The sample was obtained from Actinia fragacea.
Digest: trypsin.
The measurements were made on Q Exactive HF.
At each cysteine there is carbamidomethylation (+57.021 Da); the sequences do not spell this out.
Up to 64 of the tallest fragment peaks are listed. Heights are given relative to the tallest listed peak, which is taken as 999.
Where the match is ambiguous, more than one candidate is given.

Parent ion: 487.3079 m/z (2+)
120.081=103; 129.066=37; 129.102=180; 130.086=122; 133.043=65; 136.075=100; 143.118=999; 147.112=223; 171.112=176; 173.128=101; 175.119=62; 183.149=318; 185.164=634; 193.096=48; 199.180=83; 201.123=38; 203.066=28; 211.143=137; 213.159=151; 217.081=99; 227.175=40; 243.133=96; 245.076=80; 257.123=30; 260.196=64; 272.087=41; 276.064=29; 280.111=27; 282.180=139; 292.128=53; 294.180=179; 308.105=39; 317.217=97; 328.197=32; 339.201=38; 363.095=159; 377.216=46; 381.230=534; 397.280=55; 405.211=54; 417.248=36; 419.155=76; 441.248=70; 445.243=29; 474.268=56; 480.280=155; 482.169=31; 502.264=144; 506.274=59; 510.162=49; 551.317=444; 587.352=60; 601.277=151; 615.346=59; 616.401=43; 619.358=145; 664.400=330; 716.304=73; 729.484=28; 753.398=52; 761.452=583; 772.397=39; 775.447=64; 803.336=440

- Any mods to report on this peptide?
  The answer is no.

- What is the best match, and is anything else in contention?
  LVPLAYGIK 99%

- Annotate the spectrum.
  129.10 is y1-H2O, 130.09 is y1-NH3, 136.08 is immonium Y, 147.11 is y1, 185.16 is a2, 213.16 is b2, 260.20 is y2, 282.18 is int(PLA), 292.13 is int(AYG), 317.22 is y3, 381.23 is y7^2, 405.21 is int(LAYG), 445.24 is int(PLAY), 480.28 is y4, 502.26 is int(PLAYG), 551.32 is y5, 615.35 is int(PLAYGI), 664.40 is y6, 761.45 is y7
Likely also present: GLSDCFFK/2 at m/z 487.23, with 171.11 is b2, 294.18 is y2, 441.25 is y3, 601.28 is y4, 716.30 is y5, 803.34 is y6